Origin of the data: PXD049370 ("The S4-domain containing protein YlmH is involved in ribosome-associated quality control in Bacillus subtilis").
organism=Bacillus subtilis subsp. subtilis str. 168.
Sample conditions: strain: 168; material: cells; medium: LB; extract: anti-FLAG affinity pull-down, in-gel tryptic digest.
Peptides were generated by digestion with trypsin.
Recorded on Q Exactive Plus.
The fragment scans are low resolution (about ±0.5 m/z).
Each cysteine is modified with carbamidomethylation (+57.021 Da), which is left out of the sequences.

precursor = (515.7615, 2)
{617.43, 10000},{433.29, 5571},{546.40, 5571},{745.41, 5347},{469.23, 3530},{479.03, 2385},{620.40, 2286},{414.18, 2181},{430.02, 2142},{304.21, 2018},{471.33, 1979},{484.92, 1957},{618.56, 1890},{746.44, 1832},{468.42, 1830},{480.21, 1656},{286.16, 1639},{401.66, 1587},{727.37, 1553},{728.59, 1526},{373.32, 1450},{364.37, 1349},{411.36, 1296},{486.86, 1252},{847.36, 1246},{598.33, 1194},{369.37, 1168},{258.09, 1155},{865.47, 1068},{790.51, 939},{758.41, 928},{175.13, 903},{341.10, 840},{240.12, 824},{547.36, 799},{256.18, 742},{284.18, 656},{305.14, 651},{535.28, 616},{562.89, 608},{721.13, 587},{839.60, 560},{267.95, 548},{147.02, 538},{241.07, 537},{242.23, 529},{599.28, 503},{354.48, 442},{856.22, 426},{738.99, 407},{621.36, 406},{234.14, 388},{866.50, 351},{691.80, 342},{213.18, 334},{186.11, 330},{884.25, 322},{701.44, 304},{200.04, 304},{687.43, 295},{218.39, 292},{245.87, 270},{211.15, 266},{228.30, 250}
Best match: N[+0.9840]GIQALEER
Chance of being right: 98%
Modified residues: deamidation on N1
Calculated monoisotopic mass: 1029.5091 Da
Bond coverage: 7 of 8
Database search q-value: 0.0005
Species: Bacillus subtilis
Observed mass: 1029.508 Da
Residues whose order the peaks leave open: N1-G2
Matched peaks: {"175.13": "y1", "258.09": "a3", "286.16": "b3", "304.21": "y2", "373.32": "y6++", "414.18": "b4", "430.02": "y7++", "433.29": "y3", "546.40": "y4", "547.36": "y4 iso1", "598.33": "b6", "617.43": "y5", "618.56": "y5 iso1", "727.37": "b7", "745.41": "y6", "746.44": "y6 iso1"}